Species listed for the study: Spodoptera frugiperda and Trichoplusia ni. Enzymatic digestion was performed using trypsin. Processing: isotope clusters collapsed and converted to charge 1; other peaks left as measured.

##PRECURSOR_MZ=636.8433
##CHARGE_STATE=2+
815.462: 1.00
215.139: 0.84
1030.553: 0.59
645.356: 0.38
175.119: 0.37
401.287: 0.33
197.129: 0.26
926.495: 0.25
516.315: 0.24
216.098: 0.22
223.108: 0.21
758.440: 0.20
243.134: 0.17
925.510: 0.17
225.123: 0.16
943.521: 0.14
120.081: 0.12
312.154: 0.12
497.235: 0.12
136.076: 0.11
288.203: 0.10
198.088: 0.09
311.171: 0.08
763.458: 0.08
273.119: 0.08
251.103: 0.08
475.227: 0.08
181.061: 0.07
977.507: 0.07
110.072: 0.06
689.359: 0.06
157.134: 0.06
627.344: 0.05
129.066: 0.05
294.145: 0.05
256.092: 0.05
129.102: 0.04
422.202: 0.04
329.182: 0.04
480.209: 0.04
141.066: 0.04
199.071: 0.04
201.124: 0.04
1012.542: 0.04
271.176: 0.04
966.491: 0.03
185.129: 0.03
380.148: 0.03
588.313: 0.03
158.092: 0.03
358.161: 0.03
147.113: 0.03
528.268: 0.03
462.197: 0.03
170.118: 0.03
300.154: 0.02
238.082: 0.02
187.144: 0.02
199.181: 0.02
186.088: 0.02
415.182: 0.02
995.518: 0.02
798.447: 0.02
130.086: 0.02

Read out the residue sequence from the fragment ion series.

The precursor m/z of 636.8433 at charge 2+ translates to a neutral mass of 1271.672 Da.

y ladder (C-terminus first), start = water + proton (19.018):
y1 175.119: +156.101 = R
y2 288.203: +113.084 = L/I
y3 401.287: +113.084 = L/I
y4 516.315: +115.028 = D
y5 645.356: +129.041 = E
y6 758.440: +113.084 = L/I
y7 815.462: +57.022 = G
y8 943.521: +128.059 = Q
y9 1030.553: +87.032 = S
Step from the last y ion to MH+: 242.13 = a mass that would fit E + L/I, or K + N

From these steps alone: <gap 242.13>SQGLEDLLR. Mass does not tell L from I, so L stands for either.

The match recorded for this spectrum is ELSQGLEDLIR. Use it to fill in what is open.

242.13: EL, 242.127 by calculation
Peptide mass: 1271.672 Da (calculated).

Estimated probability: 99%
Ions assigned:
158.092 → y1-17
175.119 → y1
186.088 → internal QG
198.088 → internal SQ-18
201.124 → internal LS
215.139 → a2
216.098 → internal SQ
225.123 → b2-18
243.134 → b2
271.176 → y2-17
273.119 → internal SQG
288.203 → y2
300.154 → internal GLE
311.171 → internal LSQ-18
312.154 → b3-18
329.182 → internal LSQ
358.161 → internal LED
401.287 → y3
415.182 → internal GLED
497.235 → b5-18
516.315 → y4
627.344 → y5-18
645.356 → y5
758.440 → y6
815.462 → y7
925.510 → y8-18
926.495 → y8-17
943.521 → y8
1012.542 → y9-18
1030.553 → y9